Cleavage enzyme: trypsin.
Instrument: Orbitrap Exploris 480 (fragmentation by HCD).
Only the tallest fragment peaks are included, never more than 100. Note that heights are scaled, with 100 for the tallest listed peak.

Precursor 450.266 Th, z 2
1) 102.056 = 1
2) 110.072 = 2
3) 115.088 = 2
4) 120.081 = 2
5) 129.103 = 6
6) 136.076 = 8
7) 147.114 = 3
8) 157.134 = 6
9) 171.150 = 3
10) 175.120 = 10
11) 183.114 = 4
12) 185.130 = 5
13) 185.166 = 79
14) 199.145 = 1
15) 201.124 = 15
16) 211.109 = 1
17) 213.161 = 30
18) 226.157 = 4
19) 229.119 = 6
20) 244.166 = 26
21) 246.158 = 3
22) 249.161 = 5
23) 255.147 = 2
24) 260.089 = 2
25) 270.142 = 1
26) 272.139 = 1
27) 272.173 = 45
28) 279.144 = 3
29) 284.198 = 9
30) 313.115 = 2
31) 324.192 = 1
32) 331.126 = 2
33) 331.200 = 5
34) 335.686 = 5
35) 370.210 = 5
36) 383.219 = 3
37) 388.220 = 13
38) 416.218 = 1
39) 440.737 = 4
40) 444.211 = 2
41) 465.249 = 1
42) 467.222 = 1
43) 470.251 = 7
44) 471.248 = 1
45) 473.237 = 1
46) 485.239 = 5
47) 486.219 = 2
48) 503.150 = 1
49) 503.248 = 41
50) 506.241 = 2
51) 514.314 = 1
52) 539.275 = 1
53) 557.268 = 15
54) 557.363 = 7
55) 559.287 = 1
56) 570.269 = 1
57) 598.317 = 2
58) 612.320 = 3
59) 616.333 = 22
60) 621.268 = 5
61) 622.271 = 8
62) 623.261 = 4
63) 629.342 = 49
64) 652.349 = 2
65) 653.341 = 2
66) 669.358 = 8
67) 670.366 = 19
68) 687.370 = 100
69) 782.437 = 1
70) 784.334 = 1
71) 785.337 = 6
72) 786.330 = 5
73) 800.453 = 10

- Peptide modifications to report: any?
  Reportable modification: yes; deamidation on N5.

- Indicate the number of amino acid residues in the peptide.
  9 residues in total.

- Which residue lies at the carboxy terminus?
  Lysine, symbol K.

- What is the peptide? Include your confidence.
  VIAIN(deam)GSPK (almost certain)

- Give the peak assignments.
  y(1): 147.114
y(2): 244.166
y(3): 331.200
y(4): 388.220
y(5): 503.248
y(6): 616.333
y(7): 687.370
y(8): 800.453
b(2): 213.161
b(3): 284.198
y(1)-H2O: 129.103
y(2)-H2O: 226.157
y(4)-H2O: 370.210
y(5)-H2O: 485.239
y(5)-NH3: 486.219
y(6)-H2O: 598.317
y(7)-H2O: 669.358
y(8)-H2O: 782.437
a(2): 185.166
internal IA-CO: 157.134
internal IA: 185.130
internal IN(deam)-CO: 201.124
internal IN(deam): 229.119
internal N(deam)GS: 260.089

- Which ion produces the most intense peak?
  The ion y(7) accounts for m/z 687.370: the last 7 residues (AINGSPK), charge 1+.